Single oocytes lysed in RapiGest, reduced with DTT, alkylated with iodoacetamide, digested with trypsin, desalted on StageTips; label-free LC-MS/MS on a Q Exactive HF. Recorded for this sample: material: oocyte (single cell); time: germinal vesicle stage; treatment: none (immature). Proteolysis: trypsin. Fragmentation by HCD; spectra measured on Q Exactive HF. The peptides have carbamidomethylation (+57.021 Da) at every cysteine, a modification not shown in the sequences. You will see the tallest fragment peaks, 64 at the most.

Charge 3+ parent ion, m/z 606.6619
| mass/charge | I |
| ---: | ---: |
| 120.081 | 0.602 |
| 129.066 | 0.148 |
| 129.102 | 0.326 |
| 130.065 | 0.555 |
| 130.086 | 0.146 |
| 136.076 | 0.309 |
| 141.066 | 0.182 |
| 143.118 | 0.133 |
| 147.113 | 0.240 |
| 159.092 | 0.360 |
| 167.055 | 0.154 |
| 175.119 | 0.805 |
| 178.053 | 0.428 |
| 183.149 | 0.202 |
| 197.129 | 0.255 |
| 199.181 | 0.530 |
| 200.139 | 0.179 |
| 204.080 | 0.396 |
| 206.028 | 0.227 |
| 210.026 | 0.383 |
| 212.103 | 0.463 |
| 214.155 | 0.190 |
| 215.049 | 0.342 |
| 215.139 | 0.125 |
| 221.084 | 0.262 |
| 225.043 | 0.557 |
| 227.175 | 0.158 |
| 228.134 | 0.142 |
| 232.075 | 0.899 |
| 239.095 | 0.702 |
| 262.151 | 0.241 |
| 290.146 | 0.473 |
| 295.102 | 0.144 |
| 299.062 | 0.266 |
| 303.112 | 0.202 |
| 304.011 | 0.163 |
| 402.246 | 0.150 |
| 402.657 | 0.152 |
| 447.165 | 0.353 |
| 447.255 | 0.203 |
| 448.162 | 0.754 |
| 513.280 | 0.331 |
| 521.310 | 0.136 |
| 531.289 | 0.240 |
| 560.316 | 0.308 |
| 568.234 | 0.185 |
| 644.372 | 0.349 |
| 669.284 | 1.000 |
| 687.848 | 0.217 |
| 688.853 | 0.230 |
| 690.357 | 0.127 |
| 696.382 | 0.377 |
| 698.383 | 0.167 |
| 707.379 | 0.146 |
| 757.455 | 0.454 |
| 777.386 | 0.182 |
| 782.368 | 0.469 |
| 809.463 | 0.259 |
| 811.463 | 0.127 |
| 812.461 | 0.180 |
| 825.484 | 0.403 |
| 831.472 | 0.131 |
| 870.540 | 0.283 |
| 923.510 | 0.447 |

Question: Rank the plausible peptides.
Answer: FGHLGLAINLITYDDR
Certainty: strong, 90%

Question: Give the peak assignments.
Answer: 120.081 (imm(F)) | 136.076 (imm(Y)) | 175.119 (y1) | 290.146 (y2) | 568.234 (y4) | 669.284 (y5) | 696.382 (b7) | 782.368 (y6) | 809.463 (b8) | 923.510 (b9)

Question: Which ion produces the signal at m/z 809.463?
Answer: The ion at m/z 809.463 is b8, corresponding to the first 8 residues (FGHLGLAI), charge 1+.

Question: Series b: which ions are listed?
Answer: b7, b8 and b9.

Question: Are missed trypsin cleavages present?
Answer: None were missed.